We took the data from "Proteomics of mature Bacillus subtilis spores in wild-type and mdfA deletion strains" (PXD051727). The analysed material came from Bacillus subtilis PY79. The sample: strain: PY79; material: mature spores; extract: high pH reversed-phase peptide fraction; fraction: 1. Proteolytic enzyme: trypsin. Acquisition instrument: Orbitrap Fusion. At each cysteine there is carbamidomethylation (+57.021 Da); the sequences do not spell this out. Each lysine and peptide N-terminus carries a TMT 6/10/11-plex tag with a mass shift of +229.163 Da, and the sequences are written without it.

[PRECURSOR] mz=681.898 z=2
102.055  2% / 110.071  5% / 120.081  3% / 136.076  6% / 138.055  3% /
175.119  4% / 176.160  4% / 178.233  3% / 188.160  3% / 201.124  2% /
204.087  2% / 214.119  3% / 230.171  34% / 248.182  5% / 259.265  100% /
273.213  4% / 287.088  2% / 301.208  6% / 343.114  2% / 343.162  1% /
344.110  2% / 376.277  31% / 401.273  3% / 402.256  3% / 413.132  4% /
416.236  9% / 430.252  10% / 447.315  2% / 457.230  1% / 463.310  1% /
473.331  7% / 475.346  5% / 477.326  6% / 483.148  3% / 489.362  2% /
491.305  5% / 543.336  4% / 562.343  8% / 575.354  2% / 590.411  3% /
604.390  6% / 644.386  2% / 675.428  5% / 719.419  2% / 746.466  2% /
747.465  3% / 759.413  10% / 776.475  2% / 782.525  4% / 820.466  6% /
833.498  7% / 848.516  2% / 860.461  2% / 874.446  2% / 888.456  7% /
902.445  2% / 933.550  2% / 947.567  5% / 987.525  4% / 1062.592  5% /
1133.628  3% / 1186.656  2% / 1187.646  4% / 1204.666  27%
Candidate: AEITDEVK
Estimated confidence: near certain, 99%
Modifications: only the fixed ones
Formula: C54[13C]8H105N11[15N]2O20
Theoretical neutral mass: 1361.7808 Da
Explained intensity: 34%
Protein: Para-nitrobenzyl esterase (pnbA, P37967)
Position in protein: 419-426
Precursor neutral mass: 1361.781 Da
Annotated peaks:
tag ion 230.171
y1 376.277
b2 430.252
b5 759.413
b6 888.456
b1 301.208
y3 604.390
y5 820.466
y2 475.346
y7 1062.592
a1 273.213
b3 543.336
b7 987.525
a2 402.256
y6 933.550
b4 644.386
a6 860.461
immonium E 102.055
y4 719.419